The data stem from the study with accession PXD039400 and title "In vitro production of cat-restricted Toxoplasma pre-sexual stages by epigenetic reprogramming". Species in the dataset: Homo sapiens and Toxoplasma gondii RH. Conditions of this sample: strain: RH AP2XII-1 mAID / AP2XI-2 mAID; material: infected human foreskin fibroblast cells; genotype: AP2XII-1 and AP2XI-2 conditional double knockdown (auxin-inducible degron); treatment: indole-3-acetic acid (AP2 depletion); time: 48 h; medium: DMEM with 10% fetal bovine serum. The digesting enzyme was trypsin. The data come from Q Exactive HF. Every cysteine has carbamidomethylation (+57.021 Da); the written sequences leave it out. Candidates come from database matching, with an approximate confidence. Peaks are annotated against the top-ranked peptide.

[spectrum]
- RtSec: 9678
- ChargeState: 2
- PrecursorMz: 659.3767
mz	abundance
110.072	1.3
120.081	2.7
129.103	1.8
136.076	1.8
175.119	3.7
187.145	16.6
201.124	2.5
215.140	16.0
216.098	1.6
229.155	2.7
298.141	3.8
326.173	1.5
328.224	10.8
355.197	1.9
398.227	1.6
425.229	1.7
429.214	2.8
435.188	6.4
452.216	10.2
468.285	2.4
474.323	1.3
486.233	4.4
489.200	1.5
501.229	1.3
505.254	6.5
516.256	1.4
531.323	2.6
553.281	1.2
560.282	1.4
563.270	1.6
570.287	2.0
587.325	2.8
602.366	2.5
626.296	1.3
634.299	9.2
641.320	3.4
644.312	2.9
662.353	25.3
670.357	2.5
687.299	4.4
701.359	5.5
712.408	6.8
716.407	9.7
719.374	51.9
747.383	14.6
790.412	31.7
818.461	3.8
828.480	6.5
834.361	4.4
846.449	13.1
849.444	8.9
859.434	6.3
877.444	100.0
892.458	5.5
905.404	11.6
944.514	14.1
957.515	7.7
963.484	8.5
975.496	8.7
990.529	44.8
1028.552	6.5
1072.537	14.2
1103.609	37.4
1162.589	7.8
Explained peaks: 452.216 (y3+) | 662.353 (y5+) | 719.374 (y6+) | 790.412 (y7+) | 877.444 (y8+) | 990.529 (y9+) | 1103.609 (y10+) | 215.140 (b2+) | 328.224 (b3+) | 129.103 (y1-H2O+) | 435.188 (y3-NH3+) | 701.359 (y6-H2O+) | 859.434 (y8-H2O+) | 187.145 (a2+) | 201.124 (IS internal) | 216.098 (SAG internal) | 429.214 (PLW(+31.99) internal) | 486.233 (GPLW(+31.99) internal)
Call: TILISAGPLW(+31.99)SK, probability 90%
Modified residues: dioxidation on W10
Elemental formula: C61H100N14O18
Error: +3.7 ppm
Cleavages seen: 7 of 11
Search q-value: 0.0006
From protein: Carbamoyl phosphate synthetase II (BN1205_030630, B9QN40)
Protein's organism: Toxoplasma gondii